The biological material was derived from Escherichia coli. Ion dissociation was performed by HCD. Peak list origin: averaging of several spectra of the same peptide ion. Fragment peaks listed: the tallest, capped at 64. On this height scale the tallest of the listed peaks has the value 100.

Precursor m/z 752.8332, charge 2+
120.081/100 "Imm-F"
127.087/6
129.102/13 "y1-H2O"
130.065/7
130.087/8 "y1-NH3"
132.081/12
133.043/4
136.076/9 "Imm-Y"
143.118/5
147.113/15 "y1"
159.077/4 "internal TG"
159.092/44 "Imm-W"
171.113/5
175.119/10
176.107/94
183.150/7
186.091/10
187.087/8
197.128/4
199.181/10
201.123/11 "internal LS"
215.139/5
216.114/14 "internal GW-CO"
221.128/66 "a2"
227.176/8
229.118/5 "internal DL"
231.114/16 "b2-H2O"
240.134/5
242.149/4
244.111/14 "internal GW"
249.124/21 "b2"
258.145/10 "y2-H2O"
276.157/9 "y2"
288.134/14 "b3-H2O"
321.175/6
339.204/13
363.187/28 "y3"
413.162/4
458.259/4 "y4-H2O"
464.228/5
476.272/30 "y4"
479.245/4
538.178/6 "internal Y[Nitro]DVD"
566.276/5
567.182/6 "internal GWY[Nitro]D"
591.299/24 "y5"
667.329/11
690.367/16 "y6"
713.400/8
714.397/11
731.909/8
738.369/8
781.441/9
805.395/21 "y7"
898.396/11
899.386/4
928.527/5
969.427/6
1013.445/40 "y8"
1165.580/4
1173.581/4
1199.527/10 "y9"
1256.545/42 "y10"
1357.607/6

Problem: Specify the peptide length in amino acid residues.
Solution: Peptide length = 12 residues.

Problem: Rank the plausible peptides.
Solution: FTGWY[Nitro]DVDLSEK
ID confidence: 99%

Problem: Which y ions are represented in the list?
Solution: y1, y2, y3, y4, y5, y6, y7, y8, y9 and y10.

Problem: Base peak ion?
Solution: Ion Imm-F is the peak at m/z 120.081: the immonium ion of phenylalanine.

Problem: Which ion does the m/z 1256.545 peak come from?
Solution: The ion y10 gives the peak at m/z 1256.545; it corresponds to the last 10 residues (GWYDVDLSEK), charge 1+.